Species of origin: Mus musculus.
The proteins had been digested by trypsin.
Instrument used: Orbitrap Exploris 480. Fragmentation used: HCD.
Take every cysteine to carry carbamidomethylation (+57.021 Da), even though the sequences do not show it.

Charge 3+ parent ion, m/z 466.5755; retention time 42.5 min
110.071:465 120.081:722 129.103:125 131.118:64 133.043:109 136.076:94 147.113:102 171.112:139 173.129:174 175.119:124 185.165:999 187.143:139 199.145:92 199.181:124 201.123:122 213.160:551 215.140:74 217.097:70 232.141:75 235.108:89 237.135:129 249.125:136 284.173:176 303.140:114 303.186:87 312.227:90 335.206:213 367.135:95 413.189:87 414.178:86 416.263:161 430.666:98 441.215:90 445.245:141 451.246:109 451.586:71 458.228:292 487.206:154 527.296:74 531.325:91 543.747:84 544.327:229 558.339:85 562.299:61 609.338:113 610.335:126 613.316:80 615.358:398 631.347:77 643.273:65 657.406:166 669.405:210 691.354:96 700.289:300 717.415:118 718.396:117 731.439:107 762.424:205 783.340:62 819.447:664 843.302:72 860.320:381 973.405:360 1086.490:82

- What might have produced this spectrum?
  LVVLLCGEDDHK 0.99

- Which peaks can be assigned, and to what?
  147.11 (y1); 284.17 (y2); 643.27 (y5); 700.29 (y6); 860.32 (y7); 430.67 (y7^2); 973.41 (y8); 487.21 (y8^2); 1086.49 (y9); 543.75 (y9^2); 213.16 (b2); 312.23 (b3); 129.10 (y1-18); 843.30 (y7-17); 185.17 (a2); 110.07 (imm H); 133.04 (imm C(cam))

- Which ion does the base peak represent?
  At m/z 185.165 the ion is a2, which denotes the first 2 residues (LV), charge 1+, minus CO.

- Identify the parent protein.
  Protein unc-45 homolog B (Unc45b, Q8CGY6), residues 808 to 819.